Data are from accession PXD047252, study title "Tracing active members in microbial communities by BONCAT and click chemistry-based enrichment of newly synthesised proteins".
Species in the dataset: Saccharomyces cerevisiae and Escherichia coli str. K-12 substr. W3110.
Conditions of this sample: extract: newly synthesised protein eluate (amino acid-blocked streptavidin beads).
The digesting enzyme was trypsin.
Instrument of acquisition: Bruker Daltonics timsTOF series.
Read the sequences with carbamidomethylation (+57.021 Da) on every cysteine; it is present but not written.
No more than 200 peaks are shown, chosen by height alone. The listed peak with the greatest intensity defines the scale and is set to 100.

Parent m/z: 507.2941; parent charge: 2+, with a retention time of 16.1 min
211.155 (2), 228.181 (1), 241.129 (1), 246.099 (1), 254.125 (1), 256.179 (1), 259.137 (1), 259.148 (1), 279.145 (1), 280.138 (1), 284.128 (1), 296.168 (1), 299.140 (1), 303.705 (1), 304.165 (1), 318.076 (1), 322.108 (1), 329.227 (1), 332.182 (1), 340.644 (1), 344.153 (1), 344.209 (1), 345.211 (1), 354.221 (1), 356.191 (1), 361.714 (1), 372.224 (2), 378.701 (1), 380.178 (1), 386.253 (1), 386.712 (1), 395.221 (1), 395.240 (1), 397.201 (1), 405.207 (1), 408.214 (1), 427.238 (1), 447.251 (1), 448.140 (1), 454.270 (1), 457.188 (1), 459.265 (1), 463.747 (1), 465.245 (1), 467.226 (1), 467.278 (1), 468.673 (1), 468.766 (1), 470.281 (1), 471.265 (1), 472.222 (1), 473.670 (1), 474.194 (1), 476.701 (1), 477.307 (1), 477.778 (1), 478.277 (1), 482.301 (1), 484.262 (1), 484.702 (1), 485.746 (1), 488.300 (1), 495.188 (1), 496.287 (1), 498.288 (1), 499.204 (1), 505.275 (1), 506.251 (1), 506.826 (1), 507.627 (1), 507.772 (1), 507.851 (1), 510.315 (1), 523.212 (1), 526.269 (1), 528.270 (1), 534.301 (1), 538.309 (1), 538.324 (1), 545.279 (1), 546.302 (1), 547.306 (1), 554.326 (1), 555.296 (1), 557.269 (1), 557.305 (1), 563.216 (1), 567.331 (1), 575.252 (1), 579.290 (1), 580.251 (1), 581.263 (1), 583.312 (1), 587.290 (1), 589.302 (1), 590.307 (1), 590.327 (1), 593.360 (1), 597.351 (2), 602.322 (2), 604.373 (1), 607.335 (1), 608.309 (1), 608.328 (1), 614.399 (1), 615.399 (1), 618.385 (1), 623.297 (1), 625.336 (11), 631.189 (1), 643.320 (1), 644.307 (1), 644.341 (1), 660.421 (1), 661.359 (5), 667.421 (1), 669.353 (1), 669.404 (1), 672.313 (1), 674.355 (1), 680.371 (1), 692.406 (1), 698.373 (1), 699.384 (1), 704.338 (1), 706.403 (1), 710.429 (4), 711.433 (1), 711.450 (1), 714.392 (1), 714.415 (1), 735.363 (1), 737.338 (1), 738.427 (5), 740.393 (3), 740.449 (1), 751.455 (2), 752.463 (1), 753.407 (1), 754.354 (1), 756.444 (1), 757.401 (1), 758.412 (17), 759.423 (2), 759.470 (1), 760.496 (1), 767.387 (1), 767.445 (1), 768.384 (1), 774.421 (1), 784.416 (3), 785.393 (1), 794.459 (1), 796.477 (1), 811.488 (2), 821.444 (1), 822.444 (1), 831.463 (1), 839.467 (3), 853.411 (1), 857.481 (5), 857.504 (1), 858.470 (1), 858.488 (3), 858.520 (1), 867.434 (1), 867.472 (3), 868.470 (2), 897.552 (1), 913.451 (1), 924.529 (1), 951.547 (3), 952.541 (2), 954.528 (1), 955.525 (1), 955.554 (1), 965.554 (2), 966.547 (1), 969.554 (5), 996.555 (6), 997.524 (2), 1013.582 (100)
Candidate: RVPGGASLTR [99%]
Modifications: none; Chemical formula: C42H76N16O13; Precursor mass error: -4.1 ppm; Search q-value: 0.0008; Neutral mass: 1012.574 Da; Order taken from the database: none
Annotation:
228.181	a2
256.179	b2
259.137	y2-NH3
304.165	b7-H2O^2
372.224	y3-NH3
467.278	b5
498.288	precursor-H2O^2
510.315	a6
538.309	b6
607.335	b7-H2O
608.309	b7-NH3
625.336	b7
644.341	y7-NH3
661.359	y7
710.429	a8
711.433	a8 13C
738.427	b8
740.393	y8-H2O
758.412	y8
821.444	b9-H2O
822.444	b9-H2O 13C
839.467	b9
857.481	y9
858.488	y9 13C
1013.582	precursor